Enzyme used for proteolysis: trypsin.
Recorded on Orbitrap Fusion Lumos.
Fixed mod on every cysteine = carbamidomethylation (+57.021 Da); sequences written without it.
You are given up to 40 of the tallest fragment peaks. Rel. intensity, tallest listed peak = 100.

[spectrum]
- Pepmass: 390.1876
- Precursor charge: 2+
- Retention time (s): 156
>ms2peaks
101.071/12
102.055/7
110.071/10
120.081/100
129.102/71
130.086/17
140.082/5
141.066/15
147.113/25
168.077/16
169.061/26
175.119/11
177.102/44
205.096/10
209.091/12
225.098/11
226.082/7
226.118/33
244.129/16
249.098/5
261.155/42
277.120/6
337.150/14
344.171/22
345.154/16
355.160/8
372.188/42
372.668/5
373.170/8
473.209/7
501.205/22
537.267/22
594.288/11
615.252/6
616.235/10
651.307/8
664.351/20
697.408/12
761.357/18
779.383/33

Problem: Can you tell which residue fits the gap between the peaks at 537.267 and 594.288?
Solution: The spacing of 57.021 matches glycine (G), whose residue mass is 57.021.

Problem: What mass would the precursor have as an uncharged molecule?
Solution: By the relation M = (m/z − 1.00728) × 2, M is 778.361 Da.

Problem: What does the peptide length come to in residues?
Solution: It contains 7 residues.

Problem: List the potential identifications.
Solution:
* QGGFENK - secure

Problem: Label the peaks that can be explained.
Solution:
| m/z | ion |
|---|---|
| 147.113 | y(1) |
| 261.155 | y(2) |
| 537.267 | y(4) |
| 594.288 | y(5) |
| 651.307 | y(6) |
| 129.102 | y(1)-H2O |
| 130.086 | y(1)-NH3 |
| 244.129 | y(2)-NH3 |
| 372.188 | y(3)-H2O |
| 373.170 | y(3)-NH3 |
| 168.077 | b(2)-H2O |
| 169.061 | b(2)-NH3 |
| 225.098 | b(3)-H2O |
| 226.082 | b(3)-NH3 |
| 501.205 | b(5)-H2O |
| 615.252 | b(6)-H2O |
| 616.235 | b(6)-NH3 |
| 101.071 | a(1) |
| 177.102 | internal GF-CO |
| 205.096 | internal GF |
| 277.120 | internal FE |
| 102.055 | immonium E |
| 120.081 | immonium F |

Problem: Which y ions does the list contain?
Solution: y1, y2, y4, y5 and y6.